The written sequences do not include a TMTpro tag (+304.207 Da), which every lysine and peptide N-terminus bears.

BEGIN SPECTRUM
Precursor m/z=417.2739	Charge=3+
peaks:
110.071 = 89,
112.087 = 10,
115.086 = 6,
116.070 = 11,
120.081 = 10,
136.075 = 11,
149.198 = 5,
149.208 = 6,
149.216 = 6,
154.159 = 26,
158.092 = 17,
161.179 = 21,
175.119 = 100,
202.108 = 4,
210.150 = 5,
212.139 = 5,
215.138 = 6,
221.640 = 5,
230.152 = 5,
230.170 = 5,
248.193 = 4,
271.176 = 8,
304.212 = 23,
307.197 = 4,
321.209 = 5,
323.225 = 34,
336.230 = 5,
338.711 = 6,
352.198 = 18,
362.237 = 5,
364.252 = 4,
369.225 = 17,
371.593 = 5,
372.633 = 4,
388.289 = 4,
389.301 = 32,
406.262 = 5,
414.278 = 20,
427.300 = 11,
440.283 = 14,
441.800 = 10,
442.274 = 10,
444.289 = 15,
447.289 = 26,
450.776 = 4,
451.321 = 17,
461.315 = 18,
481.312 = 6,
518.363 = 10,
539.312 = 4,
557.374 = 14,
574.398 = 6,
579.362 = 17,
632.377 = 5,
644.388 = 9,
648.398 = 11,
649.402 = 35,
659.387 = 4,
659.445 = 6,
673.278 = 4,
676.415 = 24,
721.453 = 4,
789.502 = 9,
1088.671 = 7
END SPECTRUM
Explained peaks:
| m/z | ion |
|---|---|
| 112.09 | immonium R-NH3 |
| 158.09 | y1-NH3 |
| 175.12 | y1 |
| 336.23 | b3++ |
| 338.71 | y6++ |
| 352.20 | y3-NH3 |
| 369.23 | y3 |
| 461.32 | b1 |
| 481.31 | b6-NH3++ |
| 557.37 | b2-NH3 |
| 574.40 | b2 |
| 579.36 | y5 |
| 659.39 | y6-NH3 |
| 676.42 | y6 |
| 789.50 | y7 |
Candidate: RLPPLPPR 0.99
Modified residues: only the fixed ones
Chemical formula: C52[13C]7H101N15[15N]2O12
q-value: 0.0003
Protein: Protein CREG1 (Creg1, O88668)
Measured neutral mass: 1248.800 Da
Residues whose order the peaks leave open: P4-L5

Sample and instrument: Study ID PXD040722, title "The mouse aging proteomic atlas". Source species: Mus musculus. Experimental condition: strain: C57BL/6J; genotype: wild type; mixed in run: ages 6, 15, 24 and 30 months. Digestion was done with trypsin. Instrument = Orbitrap Fusion Lumos.